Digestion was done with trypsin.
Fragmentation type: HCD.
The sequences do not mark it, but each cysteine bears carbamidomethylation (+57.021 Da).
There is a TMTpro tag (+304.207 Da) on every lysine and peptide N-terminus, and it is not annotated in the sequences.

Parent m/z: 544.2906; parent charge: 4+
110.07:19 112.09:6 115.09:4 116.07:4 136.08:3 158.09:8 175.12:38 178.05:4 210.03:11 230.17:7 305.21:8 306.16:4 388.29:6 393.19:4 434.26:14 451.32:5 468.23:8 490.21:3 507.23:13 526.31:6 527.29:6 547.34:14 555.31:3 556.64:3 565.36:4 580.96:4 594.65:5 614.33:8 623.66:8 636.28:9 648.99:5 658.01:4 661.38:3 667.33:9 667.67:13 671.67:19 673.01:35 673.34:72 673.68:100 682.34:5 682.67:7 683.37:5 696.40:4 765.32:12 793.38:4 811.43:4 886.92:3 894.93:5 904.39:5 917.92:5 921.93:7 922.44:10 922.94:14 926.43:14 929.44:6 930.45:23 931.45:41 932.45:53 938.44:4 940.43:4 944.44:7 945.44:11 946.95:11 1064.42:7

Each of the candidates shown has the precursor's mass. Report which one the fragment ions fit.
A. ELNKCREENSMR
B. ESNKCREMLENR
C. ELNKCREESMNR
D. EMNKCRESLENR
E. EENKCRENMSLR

Candidate A.

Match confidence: 99%
Annotated peaks: 112.09 = imm(R-NH3), 158.09 = y1-NH3, 175.12 = y1, 305.21 = tag ion, 306.16 = y2, 393.19 = y3, 434.26 = b1, 490.21 = y4-NH3, 507.23 = y4, 547.34 = b2, 556.64 = b8+++, 580.96 = y11+++, 594.65 = b9+++, 623.66 = b10+++, 636.28 = y5, 661.38 = b3, 696.40 = b6-H2O++, 765.32 = y6, 904.39 = y7-NH3, 1064.42 = y8-NH3